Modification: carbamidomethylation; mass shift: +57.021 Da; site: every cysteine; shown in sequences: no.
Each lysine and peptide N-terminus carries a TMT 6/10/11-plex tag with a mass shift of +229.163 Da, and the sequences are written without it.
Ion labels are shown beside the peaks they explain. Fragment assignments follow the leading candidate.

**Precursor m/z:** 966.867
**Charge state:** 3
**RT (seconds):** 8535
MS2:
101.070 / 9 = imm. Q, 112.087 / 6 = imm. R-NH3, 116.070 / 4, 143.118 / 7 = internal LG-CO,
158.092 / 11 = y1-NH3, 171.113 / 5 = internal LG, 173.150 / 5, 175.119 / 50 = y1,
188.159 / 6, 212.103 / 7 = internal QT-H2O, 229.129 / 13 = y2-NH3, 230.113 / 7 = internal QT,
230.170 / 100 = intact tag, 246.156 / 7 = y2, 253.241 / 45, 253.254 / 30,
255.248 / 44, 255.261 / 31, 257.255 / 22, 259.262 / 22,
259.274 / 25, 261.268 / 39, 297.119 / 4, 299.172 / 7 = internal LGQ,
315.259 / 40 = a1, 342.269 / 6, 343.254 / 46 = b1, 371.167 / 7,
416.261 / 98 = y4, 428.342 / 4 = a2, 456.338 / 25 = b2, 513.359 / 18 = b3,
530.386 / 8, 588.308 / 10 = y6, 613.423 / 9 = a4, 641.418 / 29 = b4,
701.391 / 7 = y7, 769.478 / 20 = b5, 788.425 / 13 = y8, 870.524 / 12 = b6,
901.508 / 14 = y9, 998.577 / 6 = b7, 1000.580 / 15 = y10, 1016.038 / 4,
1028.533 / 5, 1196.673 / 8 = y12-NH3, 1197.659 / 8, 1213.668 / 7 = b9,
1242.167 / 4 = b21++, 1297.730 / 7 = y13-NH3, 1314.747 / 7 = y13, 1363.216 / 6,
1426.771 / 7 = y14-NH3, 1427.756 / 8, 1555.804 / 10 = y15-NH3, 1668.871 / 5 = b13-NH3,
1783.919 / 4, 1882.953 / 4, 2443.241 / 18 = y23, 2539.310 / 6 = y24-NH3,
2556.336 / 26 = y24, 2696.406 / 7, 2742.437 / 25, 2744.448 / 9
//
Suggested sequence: ILGQQTQTNLEETGRVLSIGDGIAR
Conf.: 0.99
Alternatives: none in contention
Elemental formula: C120[13C]4H213N36[15N]O42; Protein's organism: Mytilus galloprovincialis; Stretches of unproven order: T8-N9, L10-E12, T13-R15, G20-D21, G22-I23

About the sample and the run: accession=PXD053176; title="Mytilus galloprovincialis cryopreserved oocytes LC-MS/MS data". The sample was obtained from Mytilus galloprovincialis. The sample: material: oocytes; multiplexed conditions: seawater control, DMSO 1.5 M, ethylene glycol 1.5 M, each cryoprotectant with flash freezing or monitored slow freezing; fraction: 5. The protease used was trypsin. Mass spectrometer used: LTQ Orbitrap Elite.